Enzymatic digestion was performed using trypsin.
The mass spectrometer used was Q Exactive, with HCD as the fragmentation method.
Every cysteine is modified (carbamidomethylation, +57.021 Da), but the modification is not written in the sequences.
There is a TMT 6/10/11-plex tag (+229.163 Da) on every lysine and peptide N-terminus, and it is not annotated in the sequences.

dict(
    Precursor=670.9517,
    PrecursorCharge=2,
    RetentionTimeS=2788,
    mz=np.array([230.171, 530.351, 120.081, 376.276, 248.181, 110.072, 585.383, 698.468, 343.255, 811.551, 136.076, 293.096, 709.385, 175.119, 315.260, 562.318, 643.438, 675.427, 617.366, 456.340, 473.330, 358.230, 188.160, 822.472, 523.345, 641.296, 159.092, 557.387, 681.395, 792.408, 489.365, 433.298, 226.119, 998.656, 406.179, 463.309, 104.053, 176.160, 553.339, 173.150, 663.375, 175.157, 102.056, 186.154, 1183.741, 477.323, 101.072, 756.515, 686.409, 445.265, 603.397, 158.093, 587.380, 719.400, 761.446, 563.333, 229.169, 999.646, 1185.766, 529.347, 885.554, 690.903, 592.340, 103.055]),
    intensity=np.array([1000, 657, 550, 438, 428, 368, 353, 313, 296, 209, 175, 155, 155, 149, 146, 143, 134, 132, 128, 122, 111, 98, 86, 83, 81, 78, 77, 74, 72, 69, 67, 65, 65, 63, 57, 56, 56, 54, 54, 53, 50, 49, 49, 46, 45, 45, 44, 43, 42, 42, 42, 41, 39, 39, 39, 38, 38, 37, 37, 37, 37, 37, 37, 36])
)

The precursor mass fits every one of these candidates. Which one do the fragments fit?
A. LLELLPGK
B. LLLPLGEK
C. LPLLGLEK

Choice A (LLELLPGK).

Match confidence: secure
Annotation: 230.171 = intact tag | 530.351 = y3 | 376.276 = y1 | 585.383 = b3 | 698.468 = b4 | 343.255 = b1 | 811.551 = b5 | 315.260 = a1 | 643.438 = y4 | 456.340 = b2 | 557.387 = a3 | 433.298 = y2 | 998.656 = y7 | 102.056 = imm E | 756.515 = y5 | 885.554 = y6